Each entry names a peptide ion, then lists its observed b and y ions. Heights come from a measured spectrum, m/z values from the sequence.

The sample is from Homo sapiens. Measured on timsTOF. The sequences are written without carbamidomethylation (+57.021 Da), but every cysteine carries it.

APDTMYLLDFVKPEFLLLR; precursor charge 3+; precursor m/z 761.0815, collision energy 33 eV
  284.124,"573" b3
  385.172,"451" b4
  514.371,"536" y4
  516.212,"335" b5
  631.387,"779" y10^2+
  661.440,"688" y5
  679.276,"280" b6
  688.900,"560" y11^2+
  745.443,"999" y12^2+
  792.360,"292" b7
  801.984,"749" y13^2+
  883.516,"737" y14^2+
  887.535,"372" y7
  905.444,"457" b8
  949.036,"840" y15^2+
  1015.630,"292" y8
  1020.471,"493" b9
  1057.074,"816" y17^2+
  1114.698,"177" y9
  1167.539,"317" b10
  1261.767,"201" y10
  1266.608,"524" b11

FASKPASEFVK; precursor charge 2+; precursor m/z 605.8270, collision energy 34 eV
  306.145,"192" b3
  434.240,"172" b4
  531.293,"103" b5
  609.324,"175" y5
  680.361,"367" y6
  777.414,"999" y7
  818.404,"205" b8
  905.509,"268" y8
  965.473,"370" b9
  992.541,"232" y9
  1063.578,"103" y10
  1064.541,"162" b10

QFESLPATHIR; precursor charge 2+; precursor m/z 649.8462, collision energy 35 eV
  276.134,"78" b2
  288.203,"58" y2
  405.177,"59" b3
  425.262,"94" y3
  492.209,"39" b4
  526.310,"42" y4
  597.347,"94" y5
  605.293,"60" b5
  694.399,"999" y6
  807.484,"145" y7
  874.430,"51" b8
  894.516,"239" y8
  1023.558,"201" y9
  1124.573,"32" b10
  1170.627,"48" y10

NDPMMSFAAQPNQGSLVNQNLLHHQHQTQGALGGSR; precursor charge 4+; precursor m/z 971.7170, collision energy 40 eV
  327.130,"634" b3
  458.170,"544" b4
  589.211,"999" b5
  617.337,"303" y7
  676.243,"489" b6
  688.843,"462" y13^2+
  745.395,"503" y8
  823.311,"317" b7
  894.348,"207" b8
  927.478,"758" y17^2+
  965.386,"289" b9
  974.501,"331" y10
  1048.528,"255" y19^2+
  1093.444,"441" b10
  1396.208,"627" y26^2+

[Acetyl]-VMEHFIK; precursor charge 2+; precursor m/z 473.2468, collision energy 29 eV
  260.197,"349" y2
  402.169,"640" b3
  407.265,"497" y3
  539.228,"999" b4
  544.324,"731" y4
  673.367,"593" y5
  686.297,"301" b5
  799.381,"163" b6
  804.407,"813" y6

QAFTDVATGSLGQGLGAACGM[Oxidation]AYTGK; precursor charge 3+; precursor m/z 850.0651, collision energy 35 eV
  204.134,"604" y2
  305.182,"434" y3
  347.171,"648" b3
  452.189,"556" y8^2+
  468.245,"497" y4
  487.707,"541" y9^2+
  523.226,"341" y10^2+
  539.282,"322" y5
  551.736,"784" y11^2+
  563.246,"166" b5
  608.278,"346" y12^2+
  636.789,"541" y13^2+
  662.314,"327" b6
  686.318,"327" y6
  700.818,"843" y14^2+
  729.329,"497" y15^2+
  733.352,"253" b7
  743.339,"819" y7
  785.871,"302" y16^2+
  829.387,"346" y17^2+
  834.399,"497" b8
  857.898,"999" y18^2+
  891.421,"214" b9
  903.370,"478" y8
  908.422,"409" y19^2+
  943.940,"297" y20^2+
  974.407,"794" y9
  978.453,"239" b10
  993.475,"663" y21^2+
  1045.444,"239" y10
  1091.537,"253" b11
  1101.512,"234" y23^2+
  1102.466,"400" y11
  1148.558,"234" b12
  1175.046,"531" y24^2+
  1215.550,"263" y12
  1272.571,"244" y13
  1276.617,"253" b13
  1333.638,"351" b14
  1400.630,"166" y14

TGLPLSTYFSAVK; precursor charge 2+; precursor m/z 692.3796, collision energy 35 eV
  246.181,"157" y2
  272.160,"334" b3
  369.213,"299" b4
  404.250,"194" y4
  482.297,"200" b5
  551.319,"305" y5
  569.329,"78" b6
  670.377,"126" b7
  714.382,"231" y6
  815.430,"412" y7
  833.440,"82" b8
  902.462,"424" y8
  1015.546,"498" y9
  1067.541,"119" b10
  1112.599,"999" y10
  1138.578,"95" b11
  1225.683,"60" y11

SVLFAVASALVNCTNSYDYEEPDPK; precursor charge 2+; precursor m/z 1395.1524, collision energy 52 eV
  244.166,"999" y2
  447.260,"723" b4
  456.245,"357" y4
  518.297,"918" b5
  585.288,"552" y5
  617.366,"536" b6
  688.403,"788" b7
  714.330,"422" y6
  775.435,"495" b8
  846.472,"861" b9
  877.394,"341" y7
  959.556,"520" b10
  992.421,"349" y8
  1058.625,"763" b11
  1155.484,"439" y9
  1172.667,"422" b12
  1242.516,"317" y10
  1547.789,"755" b15

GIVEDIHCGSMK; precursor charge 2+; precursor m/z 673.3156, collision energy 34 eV
  514.251,"617" b5
  582.237,"702" y5
  719.296,"780" y6
  764.394,"632" b7
  832.380,"913" y7
  947.407,"827" y8
  981.446,"265" b9
  1068.478,"999" b10
  1076.450,"796" y9
  1175.518,"632" y10
  1199.518,"336" b11

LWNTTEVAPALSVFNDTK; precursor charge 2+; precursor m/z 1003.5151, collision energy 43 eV
  300.171,"524" b2
  363.187,"391" y3
  414.214,"411" b3
  477.230,"516" y4
  515.261,"455" b4
  616.309,"262" b5
  624.299,"508" y5
  723.367,"318" y6
  745.352,"790" b6
  810.399,"302" y7
  844.420,"785" b7
  915.457,"302" b8
  923.483,"403" y8
  994.520,"254" y9
  1083.547,"302" b10
  1091.573,"999" y10
  1162.610,"882" y11
  1196.631,"189" b11
  1261.679,"350" y12
  1390.721,"326" y13
  1491.769,"157" y14
  1592.817,"205" y15

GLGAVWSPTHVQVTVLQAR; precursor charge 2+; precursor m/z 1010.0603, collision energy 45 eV
  398.240,"551" b5
  487.299,"448" y4
  584.319,"625" b6
  687.415,"299" y6
  786.483,"700" y7
  869.452,"654" b9
  914.542,"495" y8
  1013.610,"523" y9
  1105.579,"999" b11
  1332.706,"411" b13
  1348.770,"514" y12
  1532.822,"598" b15

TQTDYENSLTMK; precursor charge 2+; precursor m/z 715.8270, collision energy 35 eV
  230.114,"482" b2
  331.161,"806" b3
  379.201,"999" y3
  446.188,"647" b4
  492.285,"267" y4
  579.317,"352" y5
  609.251,"324" b5
  693.360,"363" y6
  822.403,"165" y7
  852.337,"295" b7
  939.369,"494" b8
  985.466,"653" y8
  1052.453,"233" b9
  1100.493,"545" y9
  1201.541,"340" y10

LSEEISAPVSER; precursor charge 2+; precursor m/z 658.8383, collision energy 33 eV
  304.162,"345" y2
  330.166,"192" b3
  391.194,"229" y3
  459.209,"333" b4
  572.293,"397" b5
  587.315,"364" y5
  658.352,"782" y6
  659.325,"110" b6
  730.362,"269" b7
  745.384,"999" y7
  858.468,"205" y8
  987.511,"189" y9
  1116.553,"229" y10
  1142.558,"76" b11
  1203.585,"153" y11